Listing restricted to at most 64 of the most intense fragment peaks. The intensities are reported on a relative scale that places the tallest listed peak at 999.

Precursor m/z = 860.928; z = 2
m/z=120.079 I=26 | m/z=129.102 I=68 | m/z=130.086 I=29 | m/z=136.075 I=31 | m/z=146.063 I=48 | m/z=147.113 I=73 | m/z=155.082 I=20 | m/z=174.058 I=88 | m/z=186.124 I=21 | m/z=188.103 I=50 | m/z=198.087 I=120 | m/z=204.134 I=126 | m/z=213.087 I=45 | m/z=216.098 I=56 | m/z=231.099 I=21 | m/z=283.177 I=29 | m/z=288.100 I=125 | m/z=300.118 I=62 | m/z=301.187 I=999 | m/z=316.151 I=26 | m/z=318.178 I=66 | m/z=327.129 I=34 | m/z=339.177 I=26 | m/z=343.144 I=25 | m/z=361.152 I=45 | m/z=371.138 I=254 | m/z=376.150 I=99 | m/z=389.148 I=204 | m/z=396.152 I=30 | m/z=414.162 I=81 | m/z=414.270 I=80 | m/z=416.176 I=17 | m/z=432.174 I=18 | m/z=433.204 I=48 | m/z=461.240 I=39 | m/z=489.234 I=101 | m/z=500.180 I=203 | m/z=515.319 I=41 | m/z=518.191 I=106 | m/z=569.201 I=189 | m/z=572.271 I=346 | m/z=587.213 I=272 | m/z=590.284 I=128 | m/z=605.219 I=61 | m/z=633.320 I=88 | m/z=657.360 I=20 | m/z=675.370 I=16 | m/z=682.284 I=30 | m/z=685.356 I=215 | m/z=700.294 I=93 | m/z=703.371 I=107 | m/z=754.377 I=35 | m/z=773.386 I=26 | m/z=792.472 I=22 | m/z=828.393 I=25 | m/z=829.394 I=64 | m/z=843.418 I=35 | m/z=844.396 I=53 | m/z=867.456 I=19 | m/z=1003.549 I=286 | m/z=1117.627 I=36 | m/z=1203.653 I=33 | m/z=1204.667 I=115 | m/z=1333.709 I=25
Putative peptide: (+42.01)-MNTESLPDYLTIPGK
Probability: 99%
Runners-up: none
Chemical formula: C76H121N17O26S
Monoisotopic mass: 1719.8389 Da
Matched intensity: 67%
Neutral mass: 1719.841 Da
Peak identities:
* 301.187 = y3
* 1003.549 = y9
* 587.213 = b5-H2O
* 371.138 = b3-H2O
* 389.148 = b3
* 500.180 = b4-H2O
* 590.284 = int. PDYLT
* 204.134 = y2
* 288.100 = b2
* 198.087 = int. NT-H2O
* 518.191 = b4
* 489.234 = int. LPDY
* 376.150 = int. PDY
* 700.294 = b6-H2O
* 174.058 = b1
* 414.270 = y4
* 147.113 = y1
* 129.102 = y1-H2O
* 605.219 = b5
* 216.098 = int. NT
* 188.103 = int. NT-CO
* 146.063 = a1
* 213.087 = int. PD
* 361.152 = a3
* 515.319 = y5
* 1203.653 = y11
* 136.075 = imm. Y
* 283.177 = y3-H2O
* 130.086 = y1-NH3
* 186.124 = y2-H2O
* 231.099 = int. TE
* 155.082 = int. PG
* 432.174 = int. NTES

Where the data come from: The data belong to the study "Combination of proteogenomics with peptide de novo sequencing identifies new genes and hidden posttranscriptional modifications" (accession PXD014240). The biological source of the sample is Sordaria macrospora. The digest was prepared with trypsin.